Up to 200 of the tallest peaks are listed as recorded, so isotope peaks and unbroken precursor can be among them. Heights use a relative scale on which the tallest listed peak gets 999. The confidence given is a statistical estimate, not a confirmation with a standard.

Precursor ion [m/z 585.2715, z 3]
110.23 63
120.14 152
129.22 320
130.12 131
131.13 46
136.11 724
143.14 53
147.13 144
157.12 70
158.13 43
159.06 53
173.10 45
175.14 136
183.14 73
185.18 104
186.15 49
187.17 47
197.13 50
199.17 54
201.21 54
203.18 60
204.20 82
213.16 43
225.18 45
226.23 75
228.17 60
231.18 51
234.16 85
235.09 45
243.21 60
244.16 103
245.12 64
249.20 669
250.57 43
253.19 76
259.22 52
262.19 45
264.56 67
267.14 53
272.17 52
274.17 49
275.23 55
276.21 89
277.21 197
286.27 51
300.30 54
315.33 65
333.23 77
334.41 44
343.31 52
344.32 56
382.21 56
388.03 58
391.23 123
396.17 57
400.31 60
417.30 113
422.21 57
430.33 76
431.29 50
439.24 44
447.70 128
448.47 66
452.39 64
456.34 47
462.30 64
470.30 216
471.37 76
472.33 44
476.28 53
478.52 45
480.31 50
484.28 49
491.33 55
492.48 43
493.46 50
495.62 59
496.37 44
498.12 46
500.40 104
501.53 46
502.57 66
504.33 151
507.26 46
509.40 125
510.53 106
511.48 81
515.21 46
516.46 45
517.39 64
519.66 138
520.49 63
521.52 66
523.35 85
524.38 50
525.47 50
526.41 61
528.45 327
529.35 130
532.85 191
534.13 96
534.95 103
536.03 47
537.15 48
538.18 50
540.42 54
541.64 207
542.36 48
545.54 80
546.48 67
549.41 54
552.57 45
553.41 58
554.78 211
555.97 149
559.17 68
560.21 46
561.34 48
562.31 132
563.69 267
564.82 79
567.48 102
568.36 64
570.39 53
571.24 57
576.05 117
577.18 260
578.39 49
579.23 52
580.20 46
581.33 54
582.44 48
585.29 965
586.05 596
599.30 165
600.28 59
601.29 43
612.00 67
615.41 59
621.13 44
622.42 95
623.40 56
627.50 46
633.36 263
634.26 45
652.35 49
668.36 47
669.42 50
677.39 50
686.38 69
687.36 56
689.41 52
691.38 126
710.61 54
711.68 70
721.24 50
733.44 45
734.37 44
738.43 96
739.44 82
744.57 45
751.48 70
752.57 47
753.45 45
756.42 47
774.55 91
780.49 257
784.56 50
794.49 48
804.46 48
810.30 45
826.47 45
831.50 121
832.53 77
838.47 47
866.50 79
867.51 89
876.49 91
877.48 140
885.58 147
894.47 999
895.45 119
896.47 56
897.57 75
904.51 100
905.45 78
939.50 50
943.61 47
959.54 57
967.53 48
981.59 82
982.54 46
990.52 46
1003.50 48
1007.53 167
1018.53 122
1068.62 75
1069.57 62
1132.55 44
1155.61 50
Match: HDFQASSDDELSFKK, probable, 90%
Molecular formula: C76H112N20O28; Intensity explained: 12%; Backbone bonds with an ion: 12 of 14; Species: Exaiptasia diaphana; Neutral mass: 1752.793 Da; Residues whose order the peaks leave open: H1-D2, F3-Q4
What each peak is:
m/z 528.45: b4
m/z 129.22: y1-H2O
m/z 599.30: b5
m/z 120.14: F immonium
m/z 147.13: y1
m/z 529.35: b4 iso1
m/z 509.40: y4
m/z 534.95: y9(2+)
m/z 622.42: y5
m/z 981.59: y8
m/z 866.50: y7
m/z 253.19: b2
m/z 1068.62: y9
m/z 686.38: b6
m/z 1069.57: y9 iso1
m/z 600.28: b5 iso1
m/z 422.21: y3
m/z 275.23: y2
m/z 1155.61: y10
m/z 1003.50: b9
m/z 982.54: y8 iso1
m/z 1132.55: b10

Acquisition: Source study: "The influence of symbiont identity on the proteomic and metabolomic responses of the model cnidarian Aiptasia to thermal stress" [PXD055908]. In terms of species, the sample is from Exaiptasia diaphana. The sample: material: host tissue fraction (symbionts removed). Protease: trypsin. The instrument was Orbitrap Fusion Lumos, and the fragmentation method was HCD. Expect fragment mass errors of up to 0.5 m/z.